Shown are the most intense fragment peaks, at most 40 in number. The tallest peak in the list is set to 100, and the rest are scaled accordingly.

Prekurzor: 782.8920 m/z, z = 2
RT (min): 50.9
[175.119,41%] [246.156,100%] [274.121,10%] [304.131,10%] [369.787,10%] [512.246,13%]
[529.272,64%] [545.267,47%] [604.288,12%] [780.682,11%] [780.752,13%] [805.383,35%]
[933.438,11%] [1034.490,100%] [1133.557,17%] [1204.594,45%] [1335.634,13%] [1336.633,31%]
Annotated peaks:
m/z 175.119: y(1) +R
m/z 246.156: y(2) +A
m/z 529.272: y(5) +PAD
m/z 805.383: y(7) +FE
m/z 933.438: y(8) +Q
m/z 1034.490: y(9) +T
m/z 1335.634: y(12) +MAV
m/z 1133.557: b(10)
m/z 1204.594: b(11) +A
m/z 512.246: y(5)-17
m/z 304.131: int(TMA)
Proposed sequence: KTMAVTQFEPADAR
How sure: 0.99
Also possible: none in contention
PTMs: none | Elemental formula: C67H109N19O22S | From protein: Aminopeptidase (KK1_040231, A0A151R7C2)

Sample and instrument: Sample source (organism): Cajanus cajan. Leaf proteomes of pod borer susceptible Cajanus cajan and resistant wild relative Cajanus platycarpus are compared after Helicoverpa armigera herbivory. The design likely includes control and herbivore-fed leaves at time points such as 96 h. The sample: material: leaf. Protein cleavage by trypsin. Instrument = Q Exactive HF.